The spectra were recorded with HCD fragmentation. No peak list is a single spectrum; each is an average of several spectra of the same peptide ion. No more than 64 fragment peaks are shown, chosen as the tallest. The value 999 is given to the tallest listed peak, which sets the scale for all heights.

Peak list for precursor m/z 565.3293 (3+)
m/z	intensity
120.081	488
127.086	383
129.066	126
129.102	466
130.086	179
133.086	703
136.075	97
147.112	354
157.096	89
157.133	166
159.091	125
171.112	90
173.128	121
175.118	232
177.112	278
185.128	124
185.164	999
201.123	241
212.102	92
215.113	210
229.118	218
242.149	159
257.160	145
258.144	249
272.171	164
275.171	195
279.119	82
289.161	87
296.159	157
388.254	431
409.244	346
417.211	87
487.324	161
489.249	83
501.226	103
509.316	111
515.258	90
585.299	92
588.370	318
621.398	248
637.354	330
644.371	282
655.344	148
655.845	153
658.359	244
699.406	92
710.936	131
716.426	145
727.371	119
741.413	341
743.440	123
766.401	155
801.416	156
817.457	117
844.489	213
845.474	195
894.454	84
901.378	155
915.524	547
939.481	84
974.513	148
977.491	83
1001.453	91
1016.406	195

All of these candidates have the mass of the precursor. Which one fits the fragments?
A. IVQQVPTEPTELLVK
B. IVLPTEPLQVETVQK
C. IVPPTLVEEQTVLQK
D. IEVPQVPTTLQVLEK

Best fit: C
Matched b and y fragment ions: 2 for A, 3 for B, 10 for C and 1 for D.

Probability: 0.99
Explained peaks: 185.164 [a2], 129.102 [y1-H2O], 388.254 [y3], 147.112 [y1], 409.244 [PPTL internal], 741.413 [y13++], 637.354 [PPTLVE internal], 588.370 [y5], 258.144 [y2-NH3], 621.398 [b6], 275.171 [y2], 845.474 [y7], 130.086 [y1-NH3], 487.324 [y4], 296.159 [PPT internal], 974.513 [y8], 716.426 [y6], 257.160 [y2-H2O], 699.406 [y6-NH3]